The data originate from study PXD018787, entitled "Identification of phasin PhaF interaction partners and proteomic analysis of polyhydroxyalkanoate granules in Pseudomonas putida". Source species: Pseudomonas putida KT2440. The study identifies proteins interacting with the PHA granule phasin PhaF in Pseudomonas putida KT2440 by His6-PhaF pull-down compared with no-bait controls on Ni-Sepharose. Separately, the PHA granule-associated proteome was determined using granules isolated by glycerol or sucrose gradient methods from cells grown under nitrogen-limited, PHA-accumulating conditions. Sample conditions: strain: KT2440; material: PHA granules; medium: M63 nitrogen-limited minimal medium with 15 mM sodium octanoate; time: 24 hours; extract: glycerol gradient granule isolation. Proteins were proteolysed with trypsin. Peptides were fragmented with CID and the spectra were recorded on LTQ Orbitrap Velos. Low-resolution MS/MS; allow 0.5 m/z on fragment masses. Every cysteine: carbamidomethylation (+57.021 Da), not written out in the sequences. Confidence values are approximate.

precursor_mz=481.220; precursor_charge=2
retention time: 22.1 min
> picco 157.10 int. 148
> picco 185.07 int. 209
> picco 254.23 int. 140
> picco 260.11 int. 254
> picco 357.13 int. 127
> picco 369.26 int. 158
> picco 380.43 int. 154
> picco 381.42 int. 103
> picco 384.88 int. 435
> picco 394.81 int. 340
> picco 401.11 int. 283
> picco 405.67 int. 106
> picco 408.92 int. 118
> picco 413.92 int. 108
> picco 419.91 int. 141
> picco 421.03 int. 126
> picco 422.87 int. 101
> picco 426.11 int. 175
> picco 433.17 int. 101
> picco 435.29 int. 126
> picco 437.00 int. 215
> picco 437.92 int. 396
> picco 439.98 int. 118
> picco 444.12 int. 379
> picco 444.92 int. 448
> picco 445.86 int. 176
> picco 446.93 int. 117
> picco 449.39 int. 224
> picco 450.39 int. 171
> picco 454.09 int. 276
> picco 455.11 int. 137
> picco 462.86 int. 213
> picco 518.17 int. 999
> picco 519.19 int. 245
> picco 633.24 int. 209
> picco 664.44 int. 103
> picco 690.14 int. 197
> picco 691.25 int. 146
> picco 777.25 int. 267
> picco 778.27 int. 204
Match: SPSGDPVM[Oxidation]R
Confidence: 99%
PTMs: oxidation on M8 | Elemental formula: C38H64N12O15S | Calculated monoisotopic mass: 960.4335 Da | Intensity explained: 37% | Backbone bonds with an ion: 5 of 8 | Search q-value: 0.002 | Protein: DUF3313 domain-containing protein (PP_3145, Q88I56) | Protein positions: 93-101 | Species: Pseudomonas putida | Residues the ladder does not order: P6-R9
Peak annotations: 518.17 (y4); 633.24 (y5); 690.14 (y6); 777.25 (y7); 437.92 (y8(2+)); 185.07 (b2); 444.12 (b5); 426.11 (b5-18); 157.10 (a2 or y1-18); 519.19 (y4 iso1)